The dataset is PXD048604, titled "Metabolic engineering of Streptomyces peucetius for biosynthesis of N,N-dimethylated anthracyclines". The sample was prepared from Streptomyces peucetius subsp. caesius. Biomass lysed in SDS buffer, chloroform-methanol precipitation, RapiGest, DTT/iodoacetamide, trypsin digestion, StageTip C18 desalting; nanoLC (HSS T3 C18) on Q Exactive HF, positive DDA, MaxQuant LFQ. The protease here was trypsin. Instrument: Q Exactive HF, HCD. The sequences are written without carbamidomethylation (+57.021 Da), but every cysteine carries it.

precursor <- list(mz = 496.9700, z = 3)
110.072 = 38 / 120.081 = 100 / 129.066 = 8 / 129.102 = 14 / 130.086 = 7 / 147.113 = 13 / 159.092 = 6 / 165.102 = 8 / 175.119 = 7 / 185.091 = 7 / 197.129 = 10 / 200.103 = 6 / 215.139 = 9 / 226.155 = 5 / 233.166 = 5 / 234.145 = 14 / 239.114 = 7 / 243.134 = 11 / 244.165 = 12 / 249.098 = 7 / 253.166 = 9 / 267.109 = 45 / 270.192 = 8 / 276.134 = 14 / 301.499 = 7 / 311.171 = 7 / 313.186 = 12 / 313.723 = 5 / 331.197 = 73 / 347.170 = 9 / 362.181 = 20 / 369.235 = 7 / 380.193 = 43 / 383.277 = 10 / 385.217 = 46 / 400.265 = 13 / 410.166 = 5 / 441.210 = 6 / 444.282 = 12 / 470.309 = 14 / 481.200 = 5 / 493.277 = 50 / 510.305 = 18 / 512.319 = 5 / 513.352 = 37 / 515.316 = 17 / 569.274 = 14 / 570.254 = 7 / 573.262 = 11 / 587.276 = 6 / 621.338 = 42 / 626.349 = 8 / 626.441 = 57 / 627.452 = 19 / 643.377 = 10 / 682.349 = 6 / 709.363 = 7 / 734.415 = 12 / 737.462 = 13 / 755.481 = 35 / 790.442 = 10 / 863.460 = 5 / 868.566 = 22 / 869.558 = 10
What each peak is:
| m/z | ion |
|---|---|
| 147.113 | y_1 |
| 244.165 | y_2 |
| 400.265 | y_3 |
| 513.352 | y_4 |
| 626.441 | y_5 |
| 313.723 | y_5^2 |
| 755.481 | y_6 |
| 868.566 | y_7 |
| 267.109 | b_2 |
| 380.193 | b_3 |
| 493.277 | b_4 |
| 621.338 | b_5 |
| 311.171 | b_5^2 |
| 734.415 | b_6 |
| 863.460 | b_7 |
| 129.102 | y_1-H2O |
| 130.086 | y_1-NH3 |
| 226.155 | y_2-H2O |
| 737.462 | y_6-H2O |
| 369.235 | y_6-H2O^2 |
| 249.098 | b_2-H2O |
| 362.181 | b_3-H2O |
| 239.114 | a_2 |
| 215.139 | int. EI-CO |
| 243.134 | int. EI |
| 270.192 | int. LR |
| 383.277 | int. LLR |
| 512.319 | int. ELLR |
| 110.072 | imm. H |
Top candidate: HEILQLELLRPK
ID confidence: 99%
PTMs: none | Calculated mass: 1487.8824 Da | Backbone bonds with an ion: 10 of 11 | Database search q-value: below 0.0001 | Neutral mass: 1487.888 Da | Order not fixed by the main ion series: H1-E2
Likely co-fragmented peptide: QSQTAALFQALPSK [z=3] - y_2 234.145, y_3 331.197, y_4 444.282, y_5 515.316, b_6 587.276, y_6 643.377, y_7 790.442